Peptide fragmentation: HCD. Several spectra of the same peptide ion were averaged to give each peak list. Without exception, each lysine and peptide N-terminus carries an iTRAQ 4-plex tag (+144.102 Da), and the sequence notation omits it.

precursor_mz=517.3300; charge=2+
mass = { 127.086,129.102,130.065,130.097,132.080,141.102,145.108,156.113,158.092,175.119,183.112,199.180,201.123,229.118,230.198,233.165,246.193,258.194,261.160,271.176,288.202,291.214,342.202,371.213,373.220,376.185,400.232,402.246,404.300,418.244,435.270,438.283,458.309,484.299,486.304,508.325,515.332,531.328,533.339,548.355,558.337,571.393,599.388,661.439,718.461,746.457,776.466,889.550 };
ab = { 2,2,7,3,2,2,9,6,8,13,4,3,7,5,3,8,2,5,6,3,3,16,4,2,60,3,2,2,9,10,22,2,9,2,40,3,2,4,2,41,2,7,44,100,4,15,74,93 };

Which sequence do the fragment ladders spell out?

Precursor m/z 517.3300 at 2+ works out to 1032.645 Da neutral mass.

Series: y; read from: C-terminus; start: water plus a proton (19.018):
y1 175.119: +156.101 = R
y2 288.202: +113.083 = L/I
y3 435.270: +147.068 = F
y4 548.355: +113.085 = L/I
y5 661.439: +113.084 = L/I
y6 776.466: +115.027 = D
From the last y ion to the whole peptide (MH+): 257.19 = L/I with the terminal +144.10

b series, reading in from the N-terminus, initial value a proton (1.007):
b1 258.194: +257.187 = L/I with the terminal +144.10
b2 373.220: +115.026 = D
b3 486.304: +113.084 = L/I
b4 599.388: +113.084 = L/I
b5 746.457: +147.069 = F
Delta mass, final b ion to full peptide (MH+ minus water): 269.19 = possibly L/I + R (order not shown)

Assigned peptide LDIIFIR, theoretical mass 1032.645 Da. The masses do not tell L from I, so that choice is not read from the ladders.

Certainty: 99%
Peak labels:
175.119,y1
288.202,y2
435.270,y3
548.355,y4
661.439,y5
776.466,y6
258.194,b1
373.220,b2
486.304,b3
599.388,b4
746.457,b5
158.092,y1-NH3
271.176,y2-NH3
418.244,y3-NH3
531.328,y4-NH3
230.198,a1
458.309,a3
571.393,a4
718.461,a5
508.325,precursor-H2O²⁺
201.123,internal-DI-CO
229.118,internal-DI
233.165,internal-IF-CO
261.160,internal-IF
342.202,internal-DII
145.108,tag ion